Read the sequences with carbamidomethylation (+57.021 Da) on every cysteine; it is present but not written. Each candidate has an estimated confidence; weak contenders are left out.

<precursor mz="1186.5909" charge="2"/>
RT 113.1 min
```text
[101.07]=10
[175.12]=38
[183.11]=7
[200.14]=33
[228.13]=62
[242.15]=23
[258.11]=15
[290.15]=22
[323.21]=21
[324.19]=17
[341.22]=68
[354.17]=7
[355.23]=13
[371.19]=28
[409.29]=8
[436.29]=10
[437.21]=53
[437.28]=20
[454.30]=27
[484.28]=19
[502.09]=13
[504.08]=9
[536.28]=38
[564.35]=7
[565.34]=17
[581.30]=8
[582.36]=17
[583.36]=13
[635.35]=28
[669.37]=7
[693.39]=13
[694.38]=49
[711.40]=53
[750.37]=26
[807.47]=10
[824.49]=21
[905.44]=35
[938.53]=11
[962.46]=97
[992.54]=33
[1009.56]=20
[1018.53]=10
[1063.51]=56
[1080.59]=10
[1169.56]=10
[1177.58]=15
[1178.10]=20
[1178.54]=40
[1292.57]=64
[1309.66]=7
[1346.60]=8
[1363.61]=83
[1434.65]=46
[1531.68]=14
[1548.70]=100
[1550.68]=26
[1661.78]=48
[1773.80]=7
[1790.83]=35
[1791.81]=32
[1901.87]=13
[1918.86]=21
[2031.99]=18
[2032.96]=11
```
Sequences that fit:
- QVILQEINAANDTPDDVVFDR (0.99)
Elemental formula: C102H162N28O37
Cleavages seen: 18 of 20
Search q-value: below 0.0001
Neutral mass: 2371.167 Da
Residues whose order the peaks leave open: Q1-V2, P14-D15
Fragment matches: 175.12 -> y(1), 290.15 -> y(2), 437.21 -> y(3), 536.28 -> y(4), 635.35 -> y(5), 750.37 -> y(6), 962.46 -> y(8), 1063.51 -> y(9), 1178.54 -> y(10), 1292.57 -> y(11), 1363.61 -> y(12), 1434.65 -> y(13), 1548.70 -> y(14), 1661.78 -> y(15), 1790.83 -> y(16), 1918.86 -> y(17), 228.13 -> b(2), 341.22 -> b(3), 454.30 -> b(4), 582.36 -> b(5), 711.40 -> b(6), 824.49 -> b(7), 938.53 -> b(8), 1009.56 -> b(9), 1080.59 -> b(10), 1309.66 -> b(12), 1346.60 -> y(12)-NH3, 1531.68 -> y(14)-NH3, 1773.80 -> y(16)-NH3, 1901.87 -> y(17)-NH3, 323.21 -> b(3)-H2O, 324.19 -> b(3)-NH3, 436.29 -> b(4)-H2O, 437.28 -> b(4)-NH3, 564.35 -> b(5)-H2O, 565.34 -> b(5)-NH3, 693.39 -> b(6)-H2O, 694.38 -> b(6)-NH3, 807.47 -> b(7)-NH3, 992.54 -> b(9)-NH3, 101.07 -> a(1), 200.14 -> a(2), 1177.58 -> prec-H2O++, 242.15 -> LQ internal, 258.11 -> QE internal, 355.23 -> ILQ internal, 371.19 -> LQE internal, 484.28 -> ILQE internal

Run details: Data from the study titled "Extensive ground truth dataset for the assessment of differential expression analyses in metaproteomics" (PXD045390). Proteins were proteolysed with trypsin. Acquisition: HCD on Orbitrap Exploris 480.